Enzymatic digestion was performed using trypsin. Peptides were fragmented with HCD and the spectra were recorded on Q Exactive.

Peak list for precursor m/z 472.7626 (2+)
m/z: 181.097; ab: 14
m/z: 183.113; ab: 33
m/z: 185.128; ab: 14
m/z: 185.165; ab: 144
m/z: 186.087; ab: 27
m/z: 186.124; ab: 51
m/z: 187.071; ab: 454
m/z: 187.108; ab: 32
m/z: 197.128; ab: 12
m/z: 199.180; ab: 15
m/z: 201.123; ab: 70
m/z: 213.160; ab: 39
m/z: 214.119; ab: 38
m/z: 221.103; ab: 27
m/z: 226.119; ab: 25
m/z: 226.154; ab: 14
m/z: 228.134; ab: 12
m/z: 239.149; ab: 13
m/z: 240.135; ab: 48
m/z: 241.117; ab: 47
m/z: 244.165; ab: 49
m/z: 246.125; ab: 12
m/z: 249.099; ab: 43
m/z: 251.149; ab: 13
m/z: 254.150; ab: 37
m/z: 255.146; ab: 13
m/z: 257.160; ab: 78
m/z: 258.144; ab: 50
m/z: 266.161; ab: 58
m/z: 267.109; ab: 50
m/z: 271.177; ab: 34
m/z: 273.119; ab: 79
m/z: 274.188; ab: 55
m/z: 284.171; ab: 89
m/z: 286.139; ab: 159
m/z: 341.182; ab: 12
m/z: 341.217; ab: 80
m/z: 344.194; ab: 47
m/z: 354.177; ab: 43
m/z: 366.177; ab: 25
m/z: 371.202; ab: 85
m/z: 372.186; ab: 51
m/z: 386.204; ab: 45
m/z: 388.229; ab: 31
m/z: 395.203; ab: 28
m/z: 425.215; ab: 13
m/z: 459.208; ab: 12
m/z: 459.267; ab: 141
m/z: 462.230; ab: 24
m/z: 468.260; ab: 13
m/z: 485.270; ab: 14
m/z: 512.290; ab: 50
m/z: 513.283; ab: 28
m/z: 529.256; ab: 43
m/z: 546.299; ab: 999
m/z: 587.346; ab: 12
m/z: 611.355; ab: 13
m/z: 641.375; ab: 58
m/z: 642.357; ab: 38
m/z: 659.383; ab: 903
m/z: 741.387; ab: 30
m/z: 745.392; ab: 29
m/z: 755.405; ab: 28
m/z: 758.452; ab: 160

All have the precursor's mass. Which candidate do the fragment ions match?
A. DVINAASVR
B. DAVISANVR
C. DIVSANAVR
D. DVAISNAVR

DAVISANVR, option B. Matched fragment ions of the b and y series: 1 for A, 8 for B, 2 for C and 5 for D.

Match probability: 99%
What each peak is: y5 at 546.299, y6 at 659.383, b2 at 187.071, y7 at 758.452, b3 at 286.139, int(VI-CO) at 185.165, y4 at 459.267, y3-NH3 at 371.202, int(SAN) at 273.119, y2-NH3 at 257.160, int(IS) at 201.123, y6-H2O at 641.375, y2 at 274.188, int(NV-CO) at 186.124, int(SANV) at 372.186, a3 at 258.144, int(ISAN) at 386.204, int(VI) at 213.160, y6-NH3 at 642.357, int(NV) at 214.119, int(IS-H2O) at 183.113, y3 at 388.229, int(AN) at 186.087